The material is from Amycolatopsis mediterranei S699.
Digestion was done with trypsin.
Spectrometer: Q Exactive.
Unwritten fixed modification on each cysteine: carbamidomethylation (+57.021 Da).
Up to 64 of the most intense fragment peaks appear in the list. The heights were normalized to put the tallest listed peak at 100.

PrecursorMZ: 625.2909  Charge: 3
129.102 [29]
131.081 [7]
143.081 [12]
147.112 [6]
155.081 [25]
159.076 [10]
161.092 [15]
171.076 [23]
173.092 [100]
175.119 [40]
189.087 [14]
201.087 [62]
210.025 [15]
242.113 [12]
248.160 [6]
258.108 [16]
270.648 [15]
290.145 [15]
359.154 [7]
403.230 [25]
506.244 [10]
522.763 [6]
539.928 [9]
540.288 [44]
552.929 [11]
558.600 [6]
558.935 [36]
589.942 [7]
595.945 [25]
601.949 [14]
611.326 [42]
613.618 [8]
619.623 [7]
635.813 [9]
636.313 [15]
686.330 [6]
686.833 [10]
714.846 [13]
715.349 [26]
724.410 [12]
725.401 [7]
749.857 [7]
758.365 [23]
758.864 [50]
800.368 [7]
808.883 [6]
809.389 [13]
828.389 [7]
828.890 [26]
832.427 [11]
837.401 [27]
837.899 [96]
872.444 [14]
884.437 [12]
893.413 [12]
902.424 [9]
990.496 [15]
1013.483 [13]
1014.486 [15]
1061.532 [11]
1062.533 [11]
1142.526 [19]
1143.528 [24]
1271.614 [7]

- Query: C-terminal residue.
  R = arginine.

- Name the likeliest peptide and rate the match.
  AEGTSGTKEECLAHIDR - high, 90%

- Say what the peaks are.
  131.081 GT-CO internal; 159.076 GT internal; 161.092 TS-CO internal; 171.076 TS-H2O internal; 173.092 a2; 175.119 y1; 189.087 TS internal; 201.087 b2; 258.108 b3; 270.648 y4^2+; 290.145 y2; 359.154 b4; 403.230 y3; 540.288 y4; 558.600 y15^3+; 611.326 y5; 619.623 precursor-NH3^3+; 635.813 y10^2+; 686.330 y11^2+; 686.833 y11^2+ M+1; 714.846 y12^2+; 724.410 y6; 749.857 y13-NH3^2+; 758.365 y13^2+; 800.368 y14-NH3^2+; 808.883 y14^2+; 828.389 y15-H2O^2+; 828.890 y15-NH3^2+; 837.401 y15^2+; 884.437 y7; 893.413 y16-NH3^2+; 1013.483 y8; 1014.486 y8 M+1; 1142.526 y9; 1143.528 y9 M+1